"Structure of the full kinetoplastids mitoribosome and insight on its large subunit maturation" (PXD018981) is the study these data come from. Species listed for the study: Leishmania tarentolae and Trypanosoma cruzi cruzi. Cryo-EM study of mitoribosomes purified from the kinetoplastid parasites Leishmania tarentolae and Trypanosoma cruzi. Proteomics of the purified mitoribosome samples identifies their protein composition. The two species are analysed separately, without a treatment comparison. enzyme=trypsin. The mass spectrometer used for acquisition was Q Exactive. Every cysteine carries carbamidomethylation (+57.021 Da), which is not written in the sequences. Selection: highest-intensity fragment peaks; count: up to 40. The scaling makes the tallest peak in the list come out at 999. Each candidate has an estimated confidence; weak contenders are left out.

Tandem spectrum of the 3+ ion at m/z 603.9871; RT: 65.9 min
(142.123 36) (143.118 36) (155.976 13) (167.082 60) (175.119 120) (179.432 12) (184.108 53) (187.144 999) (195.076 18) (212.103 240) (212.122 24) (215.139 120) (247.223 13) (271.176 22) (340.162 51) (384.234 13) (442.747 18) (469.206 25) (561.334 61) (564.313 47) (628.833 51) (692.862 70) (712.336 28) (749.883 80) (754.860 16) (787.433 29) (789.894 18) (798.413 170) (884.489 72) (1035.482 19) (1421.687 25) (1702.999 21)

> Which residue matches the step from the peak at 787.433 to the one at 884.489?
The observed gap, 97.056, agrees with the residue mass of proline (P), 97.053.

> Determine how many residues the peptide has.
Residues: 16.

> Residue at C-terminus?
Residue: arginine (R).

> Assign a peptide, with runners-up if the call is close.
TLPNQESRPPESSVLR (confidence 0.99)

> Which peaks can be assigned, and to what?
a_2 at 187.144; int(PN) at 212.103; y_14^2+ at 798.413; y_1 at 175.119; b_2 at 215.139; y_13^2+ at 749.883; y_8 at 884.489; y_12^2+ at 692.862; y_5 at 561.334; int(PN-28) at 184.108; y_11^2+ at 628.833; int(PNQ) at 340.162; y_10^2+ at 564.313; y_7 at 787.433; b_13^2+ at 712.336; int(PNQE) at 469.206; y_2-17 at 271.176; y_14-17^2+ at 789.894; y_8^2+ at 442.747

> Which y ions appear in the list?
y1, y5, y7, y8, y10, y11, y12, y13 and y14.

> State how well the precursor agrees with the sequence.
The mass error is +0.8 ppm, as the calculated m/z is 603.9866.